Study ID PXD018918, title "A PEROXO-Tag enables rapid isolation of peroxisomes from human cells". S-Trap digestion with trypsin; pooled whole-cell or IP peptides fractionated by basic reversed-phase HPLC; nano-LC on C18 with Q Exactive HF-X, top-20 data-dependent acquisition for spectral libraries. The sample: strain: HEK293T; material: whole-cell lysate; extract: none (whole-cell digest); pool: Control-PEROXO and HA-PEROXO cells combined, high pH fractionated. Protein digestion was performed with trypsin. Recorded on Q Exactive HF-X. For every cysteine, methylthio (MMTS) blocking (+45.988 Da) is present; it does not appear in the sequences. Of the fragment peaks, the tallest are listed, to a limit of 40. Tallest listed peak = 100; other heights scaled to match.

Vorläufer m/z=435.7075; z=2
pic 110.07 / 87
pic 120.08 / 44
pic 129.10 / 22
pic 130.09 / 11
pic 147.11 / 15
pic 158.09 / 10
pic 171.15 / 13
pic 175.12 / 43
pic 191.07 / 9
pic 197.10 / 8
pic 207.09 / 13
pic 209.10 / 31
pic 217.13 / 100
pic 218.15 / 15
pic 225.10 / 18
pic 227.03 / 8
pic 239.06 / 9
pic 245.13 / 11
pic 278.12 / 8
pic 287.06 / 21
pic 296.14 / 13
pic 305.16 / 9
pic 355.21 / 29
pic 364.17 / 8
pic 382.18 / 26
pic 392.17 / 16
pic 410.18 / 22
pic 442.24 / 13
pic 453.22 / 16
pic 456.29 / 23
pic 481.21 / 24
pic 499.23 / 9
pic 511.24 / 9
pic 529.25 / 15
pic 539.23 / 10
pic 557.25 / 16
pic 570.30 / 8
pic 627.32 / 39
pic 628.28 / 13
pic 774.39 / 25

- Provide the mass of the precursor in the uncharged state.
  869.400 Da, obtained as 2 × (m/z − 1.00728).

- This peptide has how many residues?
  7 residues long.

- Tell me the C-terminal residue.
  R, arginine.

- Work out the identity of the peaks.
  110.07 -> H immonium | 158.09 -> y1-NH3 | 175.12 -> y1 | 287.06 -> b2 | 456.29 -> y4

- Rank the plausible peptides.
  #1 CHQPLAR | probable, 85%